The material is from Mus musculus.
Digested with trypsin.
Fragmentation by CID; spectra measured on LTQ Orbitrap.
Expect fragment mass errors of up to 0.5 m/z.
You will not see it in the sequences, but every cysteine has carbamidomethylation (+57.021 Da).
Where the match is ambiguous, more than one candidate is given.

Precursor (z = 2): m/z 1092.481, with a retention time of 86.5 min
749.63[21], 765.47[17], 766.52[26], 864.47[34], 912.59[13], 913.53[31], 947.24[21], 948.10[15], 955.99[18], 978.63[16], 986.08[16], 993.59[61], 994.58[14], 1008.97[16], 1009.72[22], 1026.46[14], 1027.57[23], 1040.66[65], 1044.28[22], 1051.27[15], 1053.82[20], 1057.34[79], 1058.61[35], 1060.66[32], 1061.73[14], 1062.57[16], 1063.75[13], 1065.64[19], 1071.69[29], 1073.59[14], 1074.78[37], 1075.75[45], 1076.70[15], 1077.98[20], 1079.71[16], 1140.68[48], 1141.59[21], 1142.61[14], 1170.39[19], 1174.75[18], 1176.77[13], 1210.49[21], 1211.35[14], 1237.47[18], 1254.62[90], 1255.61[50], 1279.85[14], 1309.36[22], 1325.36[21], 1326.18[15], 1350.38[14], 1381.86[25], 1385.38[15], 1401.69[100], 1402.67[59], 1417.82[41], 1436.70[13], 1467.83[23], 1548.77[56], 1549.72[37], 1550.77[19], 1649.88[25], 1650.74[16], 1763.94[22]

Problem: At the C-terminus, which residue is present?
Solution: Residue: lysine (K).

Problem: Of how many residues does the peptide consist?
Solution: It has 17 residues.

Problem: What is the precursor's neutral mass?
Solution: 2182.947 Da, obtained as 2 × (m/z − 1.00728).

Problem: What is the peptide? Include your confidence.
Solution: {"LCFNTFFNFEDMQEITK": 0.90}

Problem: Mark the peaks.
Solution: y7 (864.47), y8 +E (993.59), y9 +F (1140.68), y10 +N (1254.62), y11 +F (1401.69), y12 +F (1548.77), y13 +T (1649.88), y14 +N (1763.94), y15^2+ +F (955.99), b6-H2O (765.47), b7-NH3 (913.53), b8-H2O (1026.46), y8 iso1 (994.58), y9 iso1 (1141.59), y10 iso1 (1255.61), y11 iso1 (1402.67), y12 iso1 (1549.72), y13 iso1 (1650.74)

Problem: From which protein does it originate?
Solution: Protein NDRG4 (Ndrg4, Q8BTG7), residues 45 to 61.

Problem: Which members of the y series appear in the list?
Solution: y7, y8, y9, y10, y11, y12, y13, y14 and y15.

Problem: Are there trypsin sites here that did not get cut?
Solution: No missed sites.